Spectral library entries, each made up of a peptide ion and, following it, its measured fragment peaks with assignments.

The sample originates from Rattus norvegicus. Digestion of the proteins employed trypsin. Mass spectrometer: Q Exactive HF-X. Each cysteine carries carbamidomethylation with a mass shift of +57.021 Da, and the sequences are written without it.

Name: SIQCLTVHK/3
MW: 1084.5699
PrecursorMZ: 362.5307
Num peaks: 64
84.0447 11 imm(Q-NH3)
84.0811 19 imm(K-NH3)
86.0968 65 imm(L/I)
87.0556 9
97.0651 2
101.0711 7 imm(Q)
102.0551 4
105.0659 2
106.9985 3
110.0675 3
110.0714 25 imm(H)
116.0164 3
120.0807 6
128.1073 7
129.0659 9
129.1022 15 y1-H2O
130.0862 9 y1-NH3
133.0428 3 imm(C(cam))
136.0756 19
146.0921 4
147.1126 16 y1
149.0232 3
155.1181 3
156.0764 6
173.1283 100 a2
175.1186 6
192.1017 5
192.9999 3
193.6290 4
201.0755 3
201.1229 7 b2
221.0915 6
228.3161 3
237.1342 5 int VH
243.0907 3
244.0745 5
251.0460 4
256.0638 3
266.1606 9 y2-H2O
272.0696 12
281.1382 3
284.1716 16 y2
292.1290 4
309.1328 4
315.8057 3
327.1427 2
329.1799 3 b3
338.1813 6 int TVH
338.8035 7
343.7996 6
357.1575 2
383.2387 6 y3
386.2494 4
404.1970 3
425.2228 5
434.2276 6 y7-H2O^2
434.7234 7 y7-NH3^2
461.2164 5
468.1904 2
484.2863 13 y4
562.2633 4
579.3599 3 y5-H2O
597.3691 7 y5
757.3984 4 y6
Chance of being right: 99%

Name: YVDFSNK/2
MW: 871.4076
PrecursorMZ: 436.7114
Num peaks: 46
62.9373 5
70.0657 17
70.1109 5
72.0814 46 imm(V)
82.8518 5
84.0813 25 imm(K-NH3)
86.0969 46
87.0445 11
87.0559 5 imm(N)
88.0395 7 imm(D)
89.0602 14
98.9846 18
99.3927 5
101.4867 5
101.4904 4
102.0553 11
103.9356 5
105.4079 6
116.0708 6
120.0808 9 imm(F)
129.1025 29 y1-H2O
131.0814 6
133.0860 13
136.0757 100 imm(Y)
136.7467 6
147.1128 13 y1
174.1126 31
178.0528 10
187.1079 5
220.3887 6
226.9807 10
226.9938 10
235.1067 8 int FS
235.1440 43 a2
261.1559 10 y2
263.1022 8 int DF
265.6057 5
269.9549 5
346.9909 6
348.1876 8 y3
432.0328 6
495.2581 7 y4
574.3297 6
610.2814 11 y5
709.3516 8 y6
870.8720 5
Chance of being right: 99%

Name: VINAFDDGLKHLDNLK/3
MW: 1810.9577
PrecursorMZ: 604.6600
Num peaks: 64
129.1022 19 y1-H2O
130.0864 8 y1-NH3
141.0659 6
147.1127 14 y1
156.0771 3
158.0925 24 int NA-CO
181.1085 4
185.1649 100 a2
186.0874 25 int NA
191.1179 7
200.1393 3 int IN-CO
209.1034 16
213.1599 20 b2
226.1186 4
226.5801 6
227.1140 6
228.1343 8 int IN
231.1239 3
235.1071 3
251.1506 10 int HL
260.1966 5 y2
266.1609 13 int KH
284.1716 31
288.0824 4 int DDG
299.1719 5 int INA
316.1292 3
322.1878 23
327.2020 7 b3
333.1562 8 int NAF
337.1989 3
343.1609 3 int LDN
355.2088 33
357.2137 4 y3-NH3
374.1560 6
374.2399 14 y3
378.1292 2 int FDD
431.2512 11
459.2450 16
477.2578 8
480.2239 3
489.2672 7 y4
492.2692 7
519.3066 3 y9^2
570.3137 5
576.8228 3 y10^2
587.3414 9
602.3508 7 y5
634.3358 3 y11^2
699.3585 2 y12-NH3^2
707.8672 5 y12^2
721.3933 2 y6-H2O
733.3167 2
738.3085 3
739.4093 14 y6
743.3869 6 y13^2
779.4062 3
791.9001 4 y14-NH3^2
800.4092 8 y14^2
867.5052 6 y7
946.9895 2
980.4553 2
1037.6088 7 y9
1267.6622 5 y11
1415.7389 2
Chance of being right: 99%

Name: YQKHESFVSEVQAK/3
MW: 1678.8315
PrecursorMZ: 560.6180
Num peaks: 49
119.0490 4
120.0809 27 imm(F)
129.1022 17 y1-H2O
130.0860 9 y1-NH3
136.0755 100 imm(Y)
147.0438 4
147.1126 11 y1
156.0510 4
159.0916 7
171.0763 5
177.9563 4
181.0970 15
189.0867 5 int ES-CO
204.1343 8
217.0818 9 int ES
218.1499 15 y2
226.3007 4
226.7931 15
226.8056 7
228.1338 5 int VQ
231.1237 7
233.0919 8
235.1086 5 int SF
283.1436 25
286.2055 4
311.1381 11
328.1971 6 y3-H2O
329.1823 5 y3-NH3
346.2082 9 y3
378.1767 5 b6-H2O^2
387.1801 5 b6^2
390.2130 9
437.7099 4
445.2759 16 y4
495.2553 12
516.2443 4
575.3198 4
642.3229 9
647.5125 4
661.3512 30 y6
684.5945 4
706.9267 4
760.4171 8 y7
920.0294 5
920.4278 4 b7
940.4883 5
1345.8063 4
1354.6039 4
1410.3259 4
Chance of being right: 99%